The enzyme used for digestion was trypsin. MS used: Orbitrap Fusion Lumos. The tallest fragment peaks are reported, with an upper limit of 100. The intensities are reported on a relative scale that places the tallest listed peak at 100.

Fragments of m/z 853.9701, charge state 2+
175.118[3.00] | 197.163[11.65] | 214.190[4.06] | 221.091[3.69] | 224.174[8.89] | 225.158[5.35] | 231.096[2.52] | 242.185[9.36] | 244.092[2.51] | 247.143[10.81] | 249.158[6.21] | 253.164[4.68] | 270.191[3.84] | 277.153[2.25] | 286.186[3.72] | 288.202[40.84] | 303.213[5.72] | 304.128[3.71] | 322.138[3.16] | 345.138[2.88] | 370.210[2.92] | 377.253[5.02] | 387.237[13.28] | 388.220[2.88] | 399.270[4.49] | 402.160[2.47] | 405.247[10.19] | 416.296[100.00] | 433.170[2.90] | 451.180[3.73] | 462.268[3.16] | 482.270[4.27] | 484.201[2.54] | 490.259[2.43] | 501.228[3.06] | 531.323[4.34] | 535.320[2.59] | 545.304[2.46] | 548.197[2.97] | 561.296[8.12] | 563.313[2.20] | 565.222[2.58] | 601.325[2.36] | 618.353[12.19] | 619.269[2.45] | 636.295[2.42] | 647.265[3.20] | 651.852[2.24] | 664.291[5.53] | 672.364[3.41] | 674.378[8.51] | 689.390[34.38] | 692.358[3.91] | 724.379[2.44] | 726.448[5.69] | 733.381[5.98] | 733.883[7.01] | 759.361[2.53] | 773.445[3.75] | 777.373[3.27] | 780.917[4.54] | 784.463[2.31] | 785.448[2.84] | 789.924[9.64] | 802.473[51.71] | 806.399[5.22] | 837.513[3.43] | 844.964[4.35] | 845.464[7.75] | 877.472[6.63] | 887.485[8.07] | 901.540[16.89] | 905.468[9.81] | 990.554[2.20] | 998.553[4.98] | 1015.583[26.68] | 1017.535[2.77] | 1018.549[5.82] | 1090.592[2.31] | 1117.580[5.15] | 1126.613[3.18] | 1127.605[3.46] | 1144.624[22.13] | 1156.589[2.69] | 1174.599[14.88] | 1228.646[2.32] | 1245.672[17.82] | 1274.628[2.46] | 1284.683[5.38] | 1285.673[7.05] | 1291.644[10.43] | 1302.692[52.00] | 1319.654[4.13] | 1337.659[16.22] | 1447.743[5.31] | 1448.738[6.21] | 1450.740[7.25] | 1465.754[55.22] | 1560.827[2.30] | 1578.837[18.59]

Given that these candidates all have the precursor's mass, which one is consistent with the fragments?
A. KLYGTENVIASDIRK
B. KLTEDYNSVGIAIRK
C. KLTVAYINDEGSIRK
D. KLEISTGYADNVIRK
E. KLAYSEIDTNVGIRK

Answer: A, KLYGTENVIASDIRK. Number of matched b and y ions: 27 for A, 10 for B, 12 for C, 11 for D and 14 for E.

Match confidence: confident
Identified fragments: a2 214.190, int YG 221.091, b2-18 224.174, b2-17 225.158, int TE 231.096, b2 242.185, int EN 244.092, int LY-28 249.158, int IR 270.191, int LY 277.153, y2-17 286.186, y2 303.213, int YGT-18 304.128, int YGT 322.138, int TEN 345.138, a3 377.253, b3-18 387.237, b3-17 388.220, y3-17 399.270, int GTEN 402.160, b3 405.247, y3 416.296, int YGTE 451.180, b4 462.268, y4 531.323, a5 535.320, b5 563.313, y5-17 601.325, y5 618.353, y12^2 651.852, y6-17 672.364, y6 689.390, b6 692.358, y13-18^2 724.379, y13^2 733.381, y13^2 isotope 733.883, b14^2 780.917, y7-18 784.463, y7-17 785.448, y14^2 789.924, y7 802.473, b7 806.399, precursor-18^2 844.964, precursor-17^2 845.464, a8 877.472, y8 901.540, b8 905.468, a9 990.554, y9-17 998.553, y9 1015.583, b9 1018.549, y10-18 1126.613, y10-17 1127.605, y10 1144.624, y11-17 1228.646, y11 1245.672, b12-17 1274.628, y12-18 1284.683, y12-17 1285.673, b12 1291.644, y12 1302.692, y13-18 1447.743, y13-17 1448.738, y13 1465.754, b14 1560.827, y14 1578.837